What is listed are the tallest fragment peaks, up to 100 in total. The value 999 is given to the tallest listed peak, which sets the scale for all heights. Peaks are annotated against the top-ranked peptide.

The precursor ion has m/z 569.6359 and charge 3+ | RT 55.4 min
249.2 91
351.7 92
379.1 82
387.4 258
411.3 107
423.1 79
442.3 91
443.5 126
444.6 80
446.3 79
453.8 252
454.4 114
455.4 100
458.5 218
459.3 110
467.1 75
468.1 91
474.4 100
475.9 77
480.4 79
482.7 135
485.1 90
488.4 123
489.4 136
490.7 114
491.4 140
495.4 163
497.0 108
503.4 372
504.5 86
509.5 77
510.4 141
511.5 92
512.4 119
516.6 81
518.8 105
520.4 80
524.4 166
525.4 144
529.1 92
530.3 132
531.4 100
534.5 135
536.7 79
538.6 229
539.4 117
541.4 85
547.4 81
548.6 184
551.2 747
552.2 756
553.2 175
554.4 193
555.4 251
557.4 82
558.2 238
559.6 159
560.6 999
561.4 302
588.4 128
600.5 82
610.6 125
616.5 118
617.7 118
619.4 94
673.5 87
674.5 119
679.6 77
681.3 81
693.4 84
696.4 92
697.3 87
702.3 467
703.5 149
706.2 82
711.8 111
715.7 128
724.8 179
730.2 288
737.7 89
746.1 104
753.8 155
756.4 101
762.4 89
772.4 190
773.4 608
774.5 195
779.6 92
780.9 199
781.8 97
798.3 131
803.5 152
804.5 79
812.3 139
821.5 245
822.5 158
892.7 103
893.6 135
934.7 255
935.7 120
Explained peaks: 588.4 y5, 702.3 y6 +N, 773.4 y7 +A, 387.4 y7++, 552.2 y10++ +ESI, 673.5 y12++ +KD, 730.2 y13++ +L, 249.2 b2 +FT, 821.5 b7, 411.3 b7++, 934.7 b8 +I, 468.1 b8++, 503.4 b9++ +A, 560.6 b10++ +N, 703.5 y6 isotope, 774.5 y7 isotope, 822.5 b7 isotope, 935.7 b8 isotope
Top hit: FTLKDESIANDNVLK
Probability: 99%
Not ruled out: none close
Chemical formula: C75H123N19O26; Calculated mass: 1705.8887 Da; Error: -1.6 ppm; Bond coverage: 7 of 14

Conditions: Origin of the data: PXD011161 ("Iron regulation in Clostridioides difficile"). The sample was obtained from Clostridioides difficile 050-P50-2011. The study examines how Clostridioides difficile adapts to iron limitation and what role the ferric uptake regulator Fur plays, using transcriptomics, proteomics and metabolomics. Wild type and a fur mutant were grown in minimal medium with low (0.2 µM) or high (15 µM) iron and harvested in exponential phase. Conditions of this sample: material: cells (cytoplasmic proteome); genotype: wild type; treatment: high iron; dose: 15 µM iron; time: exponential growth phase; medium: Clostridium difficile minimal medium (CDMM). Digestion of the proteins employed trypsin. Instrument and fragmentation method: LTQ Orbitrap Elite, CID. Fragment tolerance: 0.5 m/z.